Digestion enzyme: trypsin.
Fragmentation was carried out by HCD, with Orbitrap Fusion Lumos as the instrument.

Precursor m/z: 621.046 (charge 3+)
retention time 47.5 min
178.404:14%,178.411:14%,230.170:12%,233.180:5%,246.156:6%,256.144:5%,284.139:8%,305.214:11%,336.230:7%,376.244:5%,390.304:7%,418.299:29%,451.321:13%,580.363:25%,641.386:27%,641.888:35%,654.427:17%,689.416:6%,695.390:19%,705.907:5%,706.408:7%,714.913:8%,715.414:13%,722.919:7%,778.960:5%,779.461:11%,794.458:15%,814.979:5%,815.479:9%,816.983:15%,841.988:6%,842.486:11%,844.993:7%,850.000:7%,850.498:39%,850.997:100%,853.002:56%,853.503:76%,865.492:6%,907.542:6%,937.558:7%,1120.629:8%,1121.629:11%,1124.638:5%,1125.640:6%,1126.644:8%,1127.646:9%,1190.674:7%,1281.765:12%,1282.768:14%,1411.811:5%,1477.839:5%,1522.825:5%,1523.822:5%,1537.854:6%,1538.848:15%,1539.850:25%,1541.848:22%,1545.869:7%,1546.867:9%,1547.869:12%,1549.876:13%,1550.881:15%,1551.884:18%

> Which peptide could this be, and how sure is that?
[+304.2071]-LPRPWIVDEK[+304.2071] (confident, 99%)

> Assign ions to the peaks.
305.21 -> tag ion, 336.23 -> b3(2+), 376.24 -> b4-NH3(2+), 390.30 -> a1, 418.30 -> b1, 451.32 -> y1, 580.36 -> y2, 641.39 -> b8(2+), 641.89 -> b8(2+)+i, 654.43 -> b3-NH3, 695.39 -> y3, 705.91 -> b9(2+), 706.41 -> b9(2+)+i, 794.46 -> y4, 907.54 -> y5, 937.56 -> b5-NH3, 1190.67 -> y7, 1281.77 -> b8, 1282.77 -> b8+i

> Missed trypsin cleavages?
None present.

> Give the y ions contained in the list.
y1, y2, y3, y4, y5 and y7.

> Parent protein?
E3 ubiquitin-protein ligase MIB1 (MIB1, Q86YT6), residues 619 to 628.